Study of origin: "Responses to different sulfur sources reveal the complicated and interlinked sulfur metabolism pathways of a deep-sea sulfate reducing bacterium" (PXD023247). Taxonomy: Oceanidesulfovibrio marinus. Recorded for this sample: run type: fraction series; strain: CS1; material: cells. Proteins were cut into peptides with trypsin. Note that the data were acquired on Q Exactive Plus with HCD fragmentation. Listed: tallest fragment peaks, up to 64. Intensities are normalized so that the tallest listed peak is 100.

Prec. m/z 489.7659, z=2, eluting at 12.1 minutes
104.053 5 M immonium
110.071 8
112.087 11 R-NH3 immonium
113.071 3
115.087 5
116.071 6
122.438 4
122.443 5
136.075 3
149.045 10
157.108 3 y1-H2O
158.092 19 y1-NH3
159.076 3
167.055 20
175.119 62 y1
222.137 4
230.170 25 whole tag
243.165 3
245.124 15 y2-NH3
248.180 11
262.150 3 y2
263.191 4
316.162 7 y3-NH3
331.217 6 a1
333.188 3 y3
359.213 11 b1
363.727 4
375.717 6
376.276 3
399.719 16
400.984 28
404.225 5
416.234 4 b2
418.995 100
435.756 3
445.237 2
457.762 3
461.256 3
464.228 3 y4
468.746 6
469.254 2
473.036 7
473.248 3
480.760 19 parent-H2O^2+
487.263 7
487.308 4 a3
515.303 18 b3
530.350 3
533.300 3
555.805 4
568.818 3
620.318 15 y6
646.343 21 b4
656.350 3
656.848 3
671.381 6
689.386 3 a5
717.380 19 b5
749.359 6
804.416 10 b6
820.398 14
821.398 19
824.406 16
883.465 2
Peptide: [TMT6plex]-EGVMASR
How sure: confident, 99%
Also possible: none found
Modifications: a TMT 6/10/11-plex tag on the N-terminus
Calculated monoisotopic mass: 977.5167 Da
Error: +0.6 ppm
Bonds covered: 6 of 6
Precursor neutral mass: 977.517 Da